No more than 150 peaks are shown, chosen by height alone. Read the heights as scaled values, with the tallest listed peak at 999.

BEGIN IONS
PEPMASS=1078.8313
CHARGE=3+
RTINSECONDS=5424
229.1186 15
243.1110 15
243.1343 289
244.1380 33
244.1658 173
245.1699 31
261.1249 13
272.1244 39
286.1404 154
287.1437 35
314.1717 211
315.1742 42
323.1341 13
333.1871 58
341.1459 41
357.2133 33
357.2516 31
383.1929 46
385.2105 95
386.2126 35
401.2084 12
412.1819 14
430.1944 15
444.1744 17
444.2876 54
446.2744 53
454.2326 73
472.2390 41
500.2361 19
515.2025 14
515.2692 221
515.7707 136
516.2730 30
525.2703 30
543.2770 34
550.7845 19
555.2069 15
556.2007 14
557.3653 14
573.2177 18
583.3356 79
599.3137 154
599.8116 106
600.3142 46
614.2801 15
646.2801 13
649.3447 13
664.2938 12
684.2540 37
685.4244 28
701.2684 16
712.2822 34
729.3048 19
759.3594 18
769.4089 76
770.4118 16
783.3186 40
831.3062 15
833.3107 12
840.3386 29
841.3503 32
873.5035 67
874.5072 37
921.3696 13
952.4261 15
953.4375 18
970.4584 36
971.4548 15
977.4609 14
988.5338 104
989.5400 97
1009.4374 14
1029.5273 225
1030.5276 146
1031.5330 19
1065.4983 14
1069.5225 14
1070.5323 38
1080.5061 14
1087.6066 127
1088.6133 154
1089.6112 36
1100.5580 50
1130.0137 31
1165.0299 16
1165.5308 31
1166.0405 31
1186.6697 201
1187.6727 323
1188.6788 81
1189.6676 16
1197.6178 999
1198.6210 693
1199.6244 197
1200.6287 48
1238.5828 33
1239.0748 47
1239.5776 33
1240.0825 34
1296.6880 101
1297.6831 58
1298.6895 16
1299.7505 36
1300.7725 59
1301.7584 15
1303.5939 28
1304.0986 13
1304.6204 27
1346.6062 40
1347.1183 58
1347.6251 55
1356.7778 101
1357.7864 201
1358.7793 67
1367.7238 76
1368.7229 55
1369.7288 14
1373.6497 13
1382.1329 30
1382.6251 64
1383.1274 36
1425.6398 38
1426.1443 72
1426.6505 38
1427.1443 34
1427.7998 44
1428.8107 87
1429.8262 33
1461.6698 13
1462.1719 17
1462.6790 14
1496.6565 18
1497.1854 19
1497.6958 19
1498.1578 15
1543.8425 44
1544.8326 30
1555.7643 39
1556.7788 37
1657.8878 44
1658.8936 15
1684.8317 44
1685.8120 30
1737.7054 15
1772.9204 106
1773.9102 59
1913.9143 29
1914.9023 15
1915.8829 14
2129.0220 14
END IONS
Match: LEAASASEFAENTGGDEGMAVPAPYWHLSAR
Reliability: 99%
Mods: none | Elemental formula: C141H208N38O48S | Monoisotopic mass: 3233.4724 Da | Mass error: -0.1 ppm | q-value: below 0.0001 | From protein: 2-octaprenylphenol hydroxylase (Pden_4510, A1BAN0) | Location: 210-240 | Organism: Paracoccus denitrificans | Observed mass: 3233.472 Da | Residues whose order the peaks leave open: L1-E2, S7-E8, N12-T13, G14-D16, G18-M19, P24-Y25, S29-R31
Fragment annotation: 243.1343 is b2, 244.1380 is b2 isotope, 261.1249 is int(PY), 272.1244 is int(EAA), 314.1717 is b3, 315.1742 is b3 isotope, 333.1871 is y3, 357.2133 is a4, 385.2105 is b4, 386.2126 is b4 isotope, 446.2744 is y4, 454.2326 is b5-H2O, 472.2390 is b5, 515.2692 is y8^2+, 515.7707 is y8^2+ isotope, 516.2730 is y8^2+ 2nd isotope, 525.2703 is b6-H2O, 543.2770 is b6, 550.7845 is y9^2+, 583.3356 is y5, 599.3137 is y10^2+, 599.8116 is y10^2+ isotope, 600.3142 is y10^2+ 2nd isotope, 759.3594 is b8, 769.4089 is y6, 770.4118 is y6 isotope, 977.4609 is b10, 1029.5273 is y8, 1030.5276 is y8 isotope, 1031.5330 is y8 2nd isotope, 1100.5580 is y9, 1165.0299 is y22^2+, 1165.5308 is y22^2+ isotope, 1166.0405 is y22^2+ 2nd isotope, 1197.6178 is y10, 1198.6210 is y10 isotope, 1199.6244 is y10 2nd isotope, 1200.6287 is y10 3rd isotope, 1238.5828 is y23^2+, 1239.0748 is y23^2+ isotope, 1239.5776 is y23^2+ 2nd isotope, 1240.0825 is y23^2+ 3rd isotope, 1296.6880 is y11, 1297.6831 is y11 isotope, 1298.6895 is y11 2nd isotope, 1303.5939 is b13-H2O, 1346.6062 is y25^2+, 1347.1183 is y25^2+ isotope, 1347.6251 is y25^2+ 2nd isotope, 1367.7238 is y12, 1368.7229 is y12 isotope, 1369.7288 is y12 2nd isotope, 1382.1329 is y26^2+, 1382.6251 is y26^2+ isotope, 1383.1274 is y26^2+ 2nd isotope, 1425.6398 is y27^2+, 1426.1443 is y27^2+ isotope, 1426.6505 is y27^2+ 2nd isotope, 1427.1443 is y27^2+ 3rd isotope, 1496.6565 is y29^2+, 1555.7643 is y14, 1556.7788 is y14 isotope, 1684.8317 is y15, 1913.9143 is y18, 1914.9023 is y18 isotope, 2129.0220 is y20
Looks chimeric with: GVEVDNDAGIVVDSTGALSLPK [z=2] - 244.1658 is y2, 286.1404 is b3, 357.2516 is y3, 500.2361 is b5, 557.3653 is y5, 614.2801 is b6, 685.4244 is y7, 729.3048 is b7, 873.5035 is y9, 988.5338 is y10, 1069.5225 is b11, 1087.6066 is y11, 1186.6697 is y12, 1299.7505 is y13, 1356.7778 is y14

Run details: This one is from Paracoccus denitrificans PD1222. Mid-exponential cells in minimal medium with succinate or glycolate; SDS lysis with heat and sonication, TCEP reduction, iodoacetamide alkylation, SP3 cleanup, trypsin digestion, C18 desalting; LC-MS/MS on Q Exactive. Recorded for this sample: strain: PD1222; material: cells; time: mid-exponential phase; extract: SDS lysate, tryptic peptides (SP3). The proteins were cleaved with trypsin. Acquisition was done on Q Exactive.